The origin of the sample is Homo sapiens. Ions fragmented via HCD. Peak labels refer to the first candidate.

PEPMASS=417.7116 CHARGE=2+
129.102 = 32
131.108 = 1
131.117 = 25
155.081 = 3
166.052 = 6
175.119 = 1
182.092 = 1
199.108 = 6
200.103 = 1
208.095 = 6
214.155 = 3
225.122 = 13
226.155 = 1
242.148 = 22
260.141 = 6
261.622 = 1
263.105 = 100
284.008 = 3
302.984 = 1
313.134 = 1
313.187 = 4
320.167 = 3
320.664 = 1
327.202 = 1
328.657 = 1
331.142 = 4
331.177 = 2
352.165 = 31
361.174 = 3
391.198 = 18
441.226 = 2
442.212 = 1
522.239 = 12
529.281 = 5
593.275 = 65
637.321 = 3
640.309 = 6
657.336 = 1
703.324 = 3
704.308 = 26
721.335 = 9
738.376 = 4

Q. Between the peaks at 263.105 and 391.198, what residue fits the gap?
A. Gap: 128.093 | Match: lysine (K) | Residue mass: 128.095

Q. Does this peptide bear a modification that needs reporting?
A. Yes, oxidation on M7.

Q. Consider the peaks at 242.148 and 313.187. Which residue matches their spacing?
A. The gap equals 71.039 and corresponds to alanine (A), which has a residue mass of 71.037.

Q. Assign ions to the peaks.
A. y1 166.05; y2 263.11; y3 391.20; y4 522.24; y4^2 261.62; y5 593.28; y6 721.34; y6^2 361.17; b2 242.15; b3 313.19; y2-CH4SO 199.11; y3-CH4SO 327.20; y5-CH4SO 529.28; y6-CH4SO 657.34; y6-NH3 704.31; b2-NH3 225.12; a2 214.16; int QA 200.10; int KP 226.16; int MK 260.14; int QAM 331.14; int AMK 331.18

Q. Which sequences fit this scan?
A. IQAMKPM[+15.9949], probability 0.99